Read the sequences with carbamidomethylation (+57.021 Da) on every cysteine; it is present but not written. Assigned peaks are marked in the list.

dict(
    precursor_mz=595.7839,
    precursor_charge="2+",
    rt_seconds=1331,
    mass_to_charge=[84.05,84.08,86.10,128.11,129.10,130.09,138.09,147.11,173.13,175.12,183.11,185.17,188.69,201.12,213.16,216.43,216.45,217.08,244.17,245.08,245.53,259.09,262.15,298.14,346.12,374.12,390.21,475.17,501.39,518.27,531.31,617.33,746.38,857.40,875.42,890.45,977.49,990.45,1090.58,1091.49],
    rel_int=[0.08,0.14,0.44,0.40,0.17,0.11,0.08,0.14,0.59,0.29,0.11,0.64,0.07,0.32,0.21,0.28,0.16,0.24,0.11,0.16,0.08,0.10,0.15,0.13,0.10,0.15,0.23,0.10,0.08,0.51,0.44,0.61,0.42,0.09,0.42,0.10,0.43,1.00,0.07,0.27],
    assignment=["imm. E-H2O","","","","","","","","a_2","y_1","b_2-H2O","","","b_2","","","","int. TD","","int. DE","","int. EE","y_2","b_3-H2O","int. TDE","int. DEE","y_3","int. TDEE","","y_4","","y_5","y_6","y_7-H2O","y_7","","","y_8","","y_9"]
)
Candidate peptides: {"VTDEEVQQSR": "firm"}
Modifications: none
Error: -3.6 ppm
Matched intensity: 60%
Bond coverage: 9 of 9
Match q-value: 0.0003
From protein: T-cell differentiation antigen CD6 (CD6, P30203)
Position in protein: 510-519

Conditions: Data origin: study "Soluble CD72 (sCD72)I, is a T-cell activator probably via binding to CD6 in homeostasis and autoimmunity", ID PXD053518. Species of origin: Homo sapiens. Activated CD4+ T cells incubated with V5-tagged sCD72, BS3 cross-linked, lysed, anti-V5 magnetic bead immunoprecipitation, peptide elution, SDS-PAGE silver stain, in-gel trypsin digestion, LC-MS/MS on Q Exactive, Proteome Discoverer. Sample conditions: material: activated CD4+ T cells; clinical group: healthy; extract: anti-V5 immunoprecipitation, in-gel tryptic digest. The enzyme used for digestion was trypsin. The peptide ions were fragmented by HCD; the mass spectrometer was Q Exactive HF.